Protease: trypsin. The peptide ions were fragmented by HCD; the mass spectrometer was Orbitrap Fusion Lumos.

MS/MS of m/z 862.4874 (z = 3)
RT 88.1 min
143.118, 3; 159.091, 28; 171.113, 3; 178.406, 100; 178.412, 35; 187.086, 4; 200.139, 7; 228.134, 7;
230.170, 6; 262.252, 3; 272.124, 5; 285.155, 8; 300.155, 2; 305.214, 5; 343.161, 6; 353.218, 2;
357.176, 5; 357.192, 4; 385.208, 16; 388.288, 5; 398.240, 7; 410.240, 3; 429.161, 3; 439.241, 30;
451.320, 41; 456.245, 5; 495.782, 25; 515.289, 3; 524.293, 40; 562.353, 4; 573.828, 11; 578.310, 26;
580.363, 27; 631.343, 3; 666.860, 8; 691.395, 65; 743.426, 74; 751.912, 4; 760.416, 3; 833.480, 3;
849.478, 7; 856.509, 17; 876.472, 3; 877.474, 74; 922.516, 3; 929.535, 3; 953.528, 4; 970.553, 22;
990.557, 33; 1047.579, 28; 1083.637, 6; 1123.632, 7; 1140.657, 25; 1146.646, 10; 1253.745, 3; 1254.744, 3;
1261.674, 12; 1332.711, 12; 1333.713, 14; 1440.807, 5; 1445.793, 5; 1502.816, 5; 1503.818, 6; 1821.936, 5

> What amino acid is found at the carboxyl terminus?
K (lysine).

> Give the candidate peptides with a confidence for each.
  (tmtpro)-GTDLWLGVDALGLNIYEK(tmtpro): 99%

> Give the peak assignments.
143.118 internal-LG-28, 159.091 Imm-W, 171.113 internal-LG, 200.139 internal-LN-28, 228.134 internal-LN, 272.124 internal-GVD, 285.155 internal-GLN, 300.155 internal-DAL, 305.214 tag ion, 343.161 internal-GVDA, 357.176 internal-DALG, 357.192 internal-WLG, 385.208 internal-LGVD, 398.240 internal-LGLN, 451.320 y1, 562.353 y2-18, 578.310 b3, 580.363 y2, 691.395 b4, 743.426 y3, 849.478 a5, 856.509 y4, 877.474 b5, 953.528 y5-17, 970.553 y5, 990.557 b6, 1047.579 b7, 1083.637 y6, 1123.632 y7-17, 1140.657 y7, 1146.646 b8, 1253.745 y8, 1254.744 y8 13C, 1261.674 b9, 1332.711 b10, 1333.713 b10 13C, 1445.793 b11, 1502.816 b12, 1503.818 b12 13C

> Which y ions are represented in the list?
y1, y2, y3, y4, y5, y6, y7 and y8.

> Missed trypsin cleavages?
None.

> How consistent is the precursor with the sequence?
The theoretical m/z is 862.4872, which gives an error of +0.2 ppm.

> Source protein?
Ezrin (EZR, P15311), residues 213 to 230.